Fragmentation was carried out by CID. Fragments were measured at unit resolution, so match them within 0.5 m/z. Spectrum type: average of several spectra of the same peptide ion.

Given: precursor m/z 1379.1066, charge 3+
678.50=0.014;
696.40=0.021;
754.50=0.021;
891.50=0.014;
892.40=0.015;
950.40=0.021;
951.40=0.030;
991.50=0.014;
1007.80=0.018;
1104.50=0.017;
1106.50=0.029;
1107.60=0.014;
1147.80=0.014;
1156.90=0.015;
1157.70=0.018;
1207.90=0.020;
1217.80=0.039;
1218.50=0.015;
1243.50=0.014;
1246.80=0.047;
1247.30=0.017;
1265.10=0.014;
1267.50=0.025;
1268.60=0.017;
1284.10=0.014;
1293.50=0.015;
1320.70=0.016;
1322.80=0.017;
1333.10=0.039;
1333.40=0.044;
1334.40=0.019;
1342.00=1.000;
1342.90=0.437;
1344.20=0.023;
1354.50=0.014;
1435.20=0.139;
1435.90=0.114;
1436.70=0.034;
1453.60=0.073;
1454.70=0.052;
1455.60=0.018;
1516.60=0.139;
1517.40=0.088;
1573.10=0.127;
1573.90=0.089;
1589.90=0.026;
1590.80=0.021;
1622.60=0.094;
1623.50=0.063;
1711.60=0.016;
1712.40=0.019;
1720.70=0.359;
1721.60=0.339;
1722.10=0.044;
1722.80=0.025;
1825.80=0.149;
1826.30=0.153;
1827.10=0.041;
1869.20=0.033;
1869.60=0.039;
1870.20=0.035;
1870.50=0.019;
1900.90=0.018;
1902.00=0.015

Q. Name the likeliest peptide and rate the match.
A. VADLSPIPVVLYSVPGNTGLELPVDAVVTLSQHPNIIGLK [0.99]

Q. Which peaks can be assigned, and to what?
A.
- b7, 696.40
- y7, 754.50
- y10, 1106.50
- y10 isotope, 1107.60
- b12, 1267.50
- b12 isotope, 1268.60
- y26 2+, 1342.00
- y28 2+, 1435.20
- b14, 1453.60
- b14 isotope, 1454.70
- y29 2+, 1516.60
- y30 2+, 1573.10
- y15, 1589.90
- y15 isotope, 1590.80
- y31 2+ or b32 2+, 1622.60
- y33 2+, 1720.70
- y35 2+, 1825.80
- y36 2+, 1869.20